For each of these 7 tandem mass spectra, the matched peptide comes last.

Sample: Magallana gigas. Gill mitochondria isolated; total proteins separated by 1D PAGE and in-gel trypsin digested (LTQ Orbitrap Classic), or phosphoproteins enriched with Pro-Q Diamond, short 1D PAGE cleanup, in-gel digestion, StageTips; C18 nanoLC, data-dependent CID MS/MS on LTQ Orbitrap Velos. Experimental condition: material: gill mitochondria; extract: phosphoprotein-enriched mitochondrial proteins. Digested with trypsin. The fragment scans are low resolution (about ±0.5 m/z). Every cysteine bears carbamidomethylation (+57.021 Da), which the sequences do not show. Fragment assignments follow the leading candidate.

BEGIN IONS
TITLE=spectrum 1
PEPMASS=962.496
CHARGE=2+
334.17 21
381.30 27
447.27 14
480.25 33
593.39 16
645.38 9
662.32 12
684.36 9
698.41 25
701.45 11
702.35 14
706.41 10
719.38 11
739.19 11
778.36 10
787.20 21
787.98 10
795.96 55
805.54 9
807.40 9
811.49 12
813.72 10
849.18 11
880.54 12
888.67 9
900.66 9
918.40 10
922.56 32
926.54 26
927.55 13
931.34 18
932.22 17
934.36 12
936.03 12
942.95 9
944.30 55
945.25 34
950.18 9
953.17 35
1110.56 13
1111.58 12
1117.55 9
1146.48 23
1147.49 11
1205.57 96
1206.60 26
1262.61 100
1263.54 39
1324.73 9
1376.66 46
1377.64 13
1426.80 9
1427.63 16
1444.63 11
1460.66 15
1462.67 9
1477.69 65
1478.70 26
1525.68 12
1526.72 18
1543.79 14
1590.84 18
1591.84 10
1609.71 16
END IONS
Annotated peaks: 334.17 [b2], 381.30 [y3], 447.27 [b3], 480.25 [y4], 593.39 [y5], 645.38 [b5-NH3], 662.32 [b5], 702.35 [b6-NH3], 706.41 [y6], 719.38 [b6], 795.96 [y15++], 807.40 [y7], 922.56 [y8], 931.34 [b8], 953.17 [precursor-H2O++], 1117.55 [b10], 1205.57 [y11], 1206.60 [y11 isotope], 1262.61 [y12], 1263.54 [y12 isotope], 1376.66 [y13], 1377.64 [y13 isotope], 1427.63 [b13-NH3], 1444.63 [b13], 1460.66 [y14-NH3], 1477.69 [y14], 1478.70 [y14 isotope], 1525.68 [b14-H2O], 1526.72 [b14-NH3], 1543.79 [b14], 1590.84 [y15], 1591.84 [y15 isotope]
Best match: FWITNGPDADTLIVYAK (99%)
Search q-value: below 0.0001
Measured neutral mass: 1922.977 Da
Order taken from the database: F1-W2, P7-D8, Y15-K17

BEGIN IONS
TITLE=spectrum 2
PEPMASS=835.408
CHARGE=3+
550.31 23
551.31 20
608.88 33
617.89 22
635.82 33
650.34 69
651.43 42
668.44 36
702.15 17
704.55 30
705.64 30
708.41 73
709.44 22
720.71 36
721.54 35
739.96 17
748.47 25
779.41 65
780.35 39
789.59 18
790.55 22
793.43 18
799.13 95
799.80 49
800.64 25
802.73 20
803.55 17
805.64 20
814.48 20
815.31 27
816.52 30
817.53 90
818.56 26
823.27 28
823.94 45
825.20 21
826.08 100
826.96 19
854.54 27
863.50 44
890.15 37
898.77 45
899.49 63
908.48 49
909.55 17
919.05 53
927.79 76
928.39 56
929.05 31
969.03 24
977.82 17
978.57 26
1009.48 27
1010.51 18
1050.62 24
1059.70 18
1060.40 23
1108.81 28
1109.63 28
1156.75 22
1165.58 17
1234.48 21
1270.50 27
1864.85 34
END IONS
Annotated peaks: 550.31 [y4], 608.88 [b12-H2O++], 617.89 [b12++], 635.82 [y11++], 650.34 [b6], 651.43 [y5], 668.44 [b13++], 708.41 [y6], 709.44 [y6 isotope], 748.47 [b14++ or y14-H2O++], 779.41 [y7], 780.35 [y7 isotope], 799.13 [b15++], 802.73 [y22+++], 815.31 [y15++], 854.54 [b16-H2O++], 863.50 [b16++], 890.15 [b17-H2O++], 898.77 [b17++], 908.48 [y8], 909.55 [y8 isotope], 928.39 [y17++], 977.82 [b19++ or y18++], 1009.48 [y9], 1010.51 [y9 isotope], 1050.62 [b20-H2O++], 1059.70 [b20++], 1156.75 [b22-H2O++], 1165.58 [b22++], 1234.48 [b12], 1270.50 [y11]
Best match: VNSHLVPEDGSVTCTEAGTYVLR (99%)
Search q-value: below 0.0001
Measured neutral mass: 2503.202 Da
Order taken from the database: N2-V6, P7-E8, D9-V12, V21-L22

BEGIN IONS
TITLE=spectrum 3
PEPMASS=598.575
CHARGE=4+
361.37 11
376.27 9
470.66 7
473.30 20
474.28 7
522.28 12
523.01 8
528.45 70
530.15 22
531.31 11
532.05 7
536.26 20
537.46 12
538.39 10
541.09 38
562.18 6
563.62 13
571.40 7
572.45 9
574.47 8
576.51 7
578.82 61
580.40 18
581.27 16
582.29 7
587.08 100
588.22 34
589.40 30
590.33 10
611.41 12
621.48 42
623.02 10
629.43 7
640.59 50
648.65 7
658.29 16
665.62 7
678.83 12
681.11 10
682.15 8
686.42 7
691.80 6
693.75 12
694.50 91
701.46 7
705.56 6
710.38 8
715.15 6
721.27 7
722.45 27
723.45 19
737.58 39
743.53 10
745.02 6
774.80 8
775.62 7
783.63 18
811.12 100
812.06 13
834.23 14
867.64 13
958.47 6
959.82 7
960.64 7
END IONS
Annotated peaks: 376.27 [y4], 473.30 [y5], 474.28 [y5 isotope], 530.15 [y6], 541.09 [b15+++], 578.82 [b16+++], 587.08 [y7], 588.22 [y7 isotope], 621.48 [y13++], 640.59 [b19+++], 658.29 [y8], 681.11 [b13++], 721.27 [y15++], 737.58 [b14++], 811.12 [b15++], 867.64 [b16++]
Best match: DEGRKPGLPEAPIIFLAGGPGSGR (99%)
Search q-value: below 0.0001
Measured neutral mass: 2390.271 Da
Order taken from the database: D1-P9, E10-A11, P12-I13, G21-R24

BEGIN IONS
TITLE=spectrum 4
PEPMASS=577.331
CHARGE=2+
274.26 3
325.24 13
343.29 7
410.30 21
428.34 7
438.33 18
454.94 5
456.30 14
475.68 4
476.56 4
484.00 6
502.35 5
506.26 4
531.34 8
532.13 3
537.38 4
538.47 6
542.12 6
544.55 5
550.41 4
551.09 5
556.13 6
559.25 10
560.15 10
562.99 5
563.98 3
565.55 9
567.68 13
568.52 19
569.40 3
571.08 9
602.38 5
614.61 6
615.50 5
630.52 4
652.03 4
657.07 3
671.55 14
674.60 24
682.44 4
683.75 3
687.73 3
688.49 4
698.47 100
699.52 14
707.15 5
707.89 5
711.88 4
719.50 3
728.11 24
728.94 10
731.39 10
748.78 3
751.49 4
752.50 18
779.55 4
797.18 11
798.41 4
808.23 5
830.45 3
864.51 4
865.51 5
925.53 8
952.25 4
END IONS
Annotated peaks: 325.24 [b3-H2O], 343.29 [b3], 438.33 [b4-H2O], 456.30 [b4], 502.35 [y5], 568.52 [precursor-H2O++], 698.47 [y7], 699.52 [y7 isotope], 925.53 [y9]
Best match: EVNIPVGIQGK (90%)
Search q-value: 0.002
Measured neutral mass: 1152.647 Da
Order taken from the database: E1-V2, P5-V6, G7-K11

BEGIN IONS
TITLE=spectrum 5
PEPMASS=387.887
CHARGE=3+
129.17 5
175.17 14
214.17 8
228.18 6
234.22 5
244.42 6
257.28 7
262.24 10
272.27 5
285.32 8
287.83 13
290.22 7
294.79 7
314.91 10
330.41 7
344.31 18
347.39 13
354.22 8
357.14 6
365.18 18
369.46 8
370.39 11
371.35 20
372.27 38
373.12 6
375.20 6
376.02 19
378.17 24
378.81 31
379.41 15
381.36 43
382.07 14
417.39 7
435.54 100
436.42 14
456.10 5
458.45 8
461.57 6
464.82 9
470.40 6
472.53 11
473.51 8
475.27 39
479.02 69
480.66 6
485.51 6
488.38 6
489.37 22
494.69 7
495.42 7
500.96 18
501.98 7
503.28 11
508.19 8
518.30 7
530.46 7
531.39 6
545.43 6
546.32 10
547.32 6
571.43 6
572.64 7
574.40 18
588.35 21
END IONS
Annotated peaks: 129.17 [y1-H2O], 234.22 [y2], 287.83 [y5++], 294.79 [b6++], 344.31 [y6++ or b7++], 347.39 [y3], 382.07 [precursor-H2O+++], 464.82 [b9++ or y9-H2O++], 475.27 [b5 or y4], 574.40 [y5], 588.35 [b6]
Best match: KSDSGLVQISK (99%)
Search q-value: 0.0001
Measured neutral mass: 1160.639 Da
Order taken from the database: K1-L6, V7-Q8, S10-K11

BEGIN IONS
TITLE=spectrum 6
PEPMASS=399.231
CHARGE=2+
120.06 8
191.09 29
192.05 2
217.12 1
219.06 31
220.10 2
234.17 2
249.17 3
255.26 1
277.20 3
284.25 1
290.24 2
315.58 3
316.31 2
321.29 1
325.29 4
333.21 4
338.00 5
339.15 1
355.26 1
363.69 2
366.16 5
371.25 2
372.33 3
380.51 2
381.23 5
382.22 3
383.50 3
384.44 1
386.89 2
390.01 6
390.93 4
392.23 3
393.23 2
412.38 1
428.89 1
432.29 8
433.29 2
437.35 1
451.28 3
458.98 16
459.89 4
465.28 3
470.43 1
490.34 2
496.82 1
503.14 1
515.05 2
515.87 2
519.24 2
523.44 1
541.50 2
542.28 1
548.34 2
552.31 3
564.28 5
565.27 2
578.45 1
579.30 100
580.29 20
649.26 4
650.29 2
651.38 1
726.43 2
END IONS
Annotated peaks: 120.06 [Imm-F], 191.09 [a2], 219.06 [b2], 234.17 [y2], 333.21 [y3], 366.16 [b3], 432.29 [y4], 433.29 [y4 isotope], 465.28 [b4], 564.28 [b5], 565.27 [b5 isotope], 579.30 [y5], 580.29 [y5 isotope]
Best match: AFFVVSK (99%)
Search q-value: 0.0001
Measured neutral mass: 796.447 Da
Order taken from the database: A1-F2, S6-K7

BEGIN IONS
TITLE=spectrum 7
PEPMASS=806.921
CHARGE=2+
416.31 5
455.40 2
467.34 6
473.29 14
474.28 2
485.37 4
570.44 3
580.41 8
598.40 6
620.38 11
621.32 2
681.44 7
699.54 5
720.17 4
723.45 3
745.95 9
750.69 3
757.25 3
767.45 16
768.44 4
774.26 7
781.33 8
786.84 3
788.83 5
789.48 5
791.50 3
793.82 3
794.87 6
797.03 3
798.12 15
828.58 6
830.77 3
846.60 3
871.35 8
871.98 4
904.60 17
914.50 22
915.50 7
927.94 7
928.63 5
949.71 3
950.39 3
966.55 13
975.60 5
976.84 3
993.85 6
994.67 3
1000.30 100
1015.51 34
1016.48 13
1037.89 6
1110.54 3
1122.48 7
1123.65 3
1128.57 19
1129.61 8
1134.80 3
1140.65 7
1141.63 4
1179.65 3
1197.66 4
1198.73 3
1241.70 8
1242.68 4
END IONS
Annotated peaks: 416.31 [y4], 467.34 [b6-H2O], 473.29 [y5], 474.28 [y5 isotope], 485.37 [b6], 570.44 [a7], 580.41 [b7-H2O], 598.40 [b7], 620.38 [y6], 621.32 [y6 isotope], 681.44 [b8-H2O], 699.54 [b8], 767.45 [y7], 768.44 [y7 isotope], 798.12 [precursor-H2O++], 828.58 [b9-H2O], 846.60 [b9], 914.50 [y8], 915.50 [y8 isotope], 975.60 [b10-H2O], 1015.51 [y9], 1016.48 [y9 isotope], 1110.54 [y10-H2O], 1128.57 [y10], 1129.61 [y10 isotope], 1140.65 [b11], 1141.63 [b11 isotope], 1179.65 [b12-H2O], 1197.66 [b12], 1198.73 [b12 isotope], 1241.70 [y11], 1242.68 [y11 isotope]
Best match: GVGSALLTFFFGPDGK (99%)
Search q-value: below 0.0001
Measured neutral mass: 1611.827 Da
Order taken from the database: G1-A5, P13-K16